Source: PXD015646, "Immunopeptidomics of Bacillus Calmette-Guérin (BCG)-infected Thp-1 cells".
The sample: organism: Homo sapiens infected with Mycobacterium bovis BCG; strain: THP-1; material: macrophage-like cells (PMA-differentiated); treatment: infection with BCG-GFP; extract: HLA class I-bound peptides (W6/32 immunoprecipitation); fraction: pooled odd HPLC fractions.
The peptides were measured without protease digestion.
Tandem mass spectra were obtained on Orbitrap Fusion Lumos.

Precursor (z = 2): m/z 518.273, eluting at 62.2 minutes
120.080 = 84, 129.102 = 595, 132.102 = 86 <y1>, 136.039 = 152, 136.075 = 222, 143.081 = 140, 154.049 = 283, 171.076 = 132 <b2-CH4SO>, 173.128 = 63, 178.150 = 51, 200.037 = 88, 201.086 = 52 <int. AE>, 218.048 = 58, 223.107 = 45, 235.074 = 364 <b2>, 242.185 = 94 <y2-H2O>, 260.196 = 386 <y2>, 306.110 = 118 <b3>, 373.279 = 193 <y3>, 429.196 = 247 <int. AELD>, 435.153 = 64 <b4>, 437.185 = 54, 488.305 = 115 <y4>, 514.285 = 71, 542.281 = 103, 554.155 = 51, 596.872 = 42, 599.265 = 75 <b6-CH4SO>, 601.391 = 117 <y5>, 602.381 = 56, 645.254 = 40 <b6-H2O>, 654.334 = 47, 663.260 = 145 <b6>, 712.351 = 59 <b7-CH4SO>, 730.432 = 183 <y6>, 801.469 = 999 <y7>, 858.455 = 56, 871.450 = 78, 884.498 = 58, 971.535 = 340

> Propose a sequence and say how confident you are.
SM[Oxidation]AELDIKL
How sure: 99%